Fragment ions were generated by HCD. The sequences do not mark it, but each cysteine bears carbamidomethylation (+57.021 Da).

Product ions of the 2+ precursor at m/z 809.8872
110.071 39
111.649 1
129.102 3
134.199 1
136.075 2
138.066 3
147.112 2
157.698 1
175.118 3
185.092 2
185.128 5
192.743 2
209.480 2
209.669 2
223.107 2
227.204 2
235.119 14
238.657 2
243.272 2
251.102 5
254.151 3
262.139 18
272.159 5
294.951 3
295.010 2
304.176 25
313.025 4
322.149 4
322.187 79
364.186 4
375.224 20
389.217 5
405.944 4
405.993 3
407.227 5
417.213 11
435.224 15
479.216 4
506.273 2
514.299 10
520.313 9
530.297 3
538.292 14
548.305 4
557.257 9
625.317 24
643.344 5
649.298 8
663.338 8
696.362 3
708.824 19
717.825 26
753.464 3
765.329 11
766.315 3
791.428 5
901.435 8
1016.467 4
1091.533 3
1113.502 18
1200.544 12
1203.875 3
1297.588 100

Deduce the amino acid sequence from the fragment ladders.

Precursor (2+) at m/z 809.8872: neutral mass 1617.760 Da.

The y-ion series, read from the C-terminus, with a start of 19.018 (water plus a proton):
y1 175.118: +156.100 = R
y(n) 514.299: +339.181 = an unassigned stretch
y(n) 643.344: +129.045 = E
y(n) 901.435: +258.091 = tentatively E + E
y(n) 1016.467: +115.032 = D
y(n) 1113.502: +97.035 = P
y(n) 1200.544: +87.042 = S
y(n) 1297.588: +97.044 = P
MH+ exceeds the last y ion by 321.18, corresponding to an unassigned stretch

b-ion ladder, read starting at the N-terminus, from a single proton (1.007):
b2 185.128: +184.121 = perhaps A + L/I (order unknown)
b3 322.187: +137.059 = H
b5 506.273: +184.086 = perhaps P + S (order unknown)

Putting the steps together: <184.121>HPSPD<258.091>E<339.181>R. This is not a full sequence.

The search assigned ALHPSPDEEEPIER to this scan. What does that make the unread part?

The gap of 184.121 is AL, calculated 184.121.
The gap of 258.091 is EE, calculated 258.085.
The gap of 339.181 is PIE, calculated 339.179.
Total: 1617.763 Da calculated, 1617.760 Da from the precursor.

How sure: firm, 99%
Matched peaks:
175.12	y1
514.30	y4
643.34	y5
901.44	y7
1016.47	y8
1113.50	y9
557.26	y9^2+
1200.54	y10
1297.59	y11
649.30	y11^2+
717.83	y12^2+
185.13	b2
322.19	b3
506.27	b5
708.82	y12-H2O^2+
304.18	b3-H2O
185.09	internal PS
235.12	internal HP
322.15	internal HPS
110.07	H immonium